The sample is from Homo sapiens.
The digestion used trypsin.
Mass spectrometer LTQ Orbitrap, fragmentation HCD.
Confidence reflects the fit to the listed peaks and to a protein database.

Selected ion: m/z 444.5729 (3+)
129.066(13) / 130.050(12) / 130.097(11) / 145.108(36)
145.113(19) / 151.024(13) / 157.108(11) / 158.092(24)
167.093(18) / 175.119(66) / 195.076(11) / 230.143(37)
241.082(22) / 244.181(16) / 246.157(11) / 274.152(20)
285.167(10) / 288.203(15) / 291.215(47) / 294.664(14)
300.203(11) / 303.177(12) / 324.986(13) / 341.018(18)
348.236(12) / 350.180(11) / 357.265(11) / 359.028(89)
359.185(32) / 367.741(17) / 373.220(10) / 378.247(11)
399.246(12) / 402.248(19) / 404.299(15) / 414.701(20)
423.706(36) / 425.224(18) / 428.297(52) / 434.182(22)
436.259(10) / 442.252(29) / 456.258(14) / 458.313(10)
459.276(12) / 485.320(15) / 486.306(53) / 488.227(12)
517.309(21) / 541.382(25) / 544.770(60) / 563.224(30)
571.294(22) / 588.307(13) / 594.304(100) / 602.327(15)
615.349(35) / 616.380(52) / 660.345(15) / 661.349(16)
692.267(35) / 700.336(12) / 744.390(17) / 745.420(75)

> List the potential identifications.
[iTRAQ4plex]-VLEEEEQRR - confident

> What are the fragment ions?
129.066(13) none / 130.050(12) none / 130.097(11) none / 145.108(36) whole tag
145.113(19) none / 151.024(13) none / 157.108(11) y1-H2O / 158.092(24) y1-NH3
167.093(18) none / 175.119(66) y1 / 195.076(11) none / 230.143(37) y3^2+
241.082(22) none / 244.181(16) b1 / 246.157(11) none / 274.152(20) none
285.167(10) none / 288.203(15) none / 291.215(47) none / 294.664(14) y4^2+
300.203(11) none / 303.177(12) none / 324.986(13) none / 341.018(18) none
348.236(12) none / 350.180(11) y5-H2O^2+ / 357.265(11) b2 / 359.028(89) none
359.185(32) y5^2+ / 367.741(17) none / 373.220(10) none / 378.247(11) none
399.246(12) none / 402.248(19) none / 404.299(15) none / 414.701(20) y6-H2O^2+
423.706(36) y6^2+ / 425.224(18) none / 428.297(52) none / 434.182(22) none
436.259(10) none / 442.252(29) y3-NH3 / 456.258(14) none / 458.313(10) a3
459.276(12) y3 / 485.320(15) none / 486.306(53) b3 / 488.227(12) y7^2+
517.309(21) none / 541.382(25) none / 544.770(60) y8^2+ / 563.224(30) none
571.294(22) y4-NH3 / 588.307(13) none / 594.304(100) none / 602.327(15) none
615.349(35) b4 / 616.380(52) none / 660.345(15) none / 661.349(16) none
692.267(35) none / 700.336(12) y5-NH3 / 744.390(17) b5 / 745.420(75) none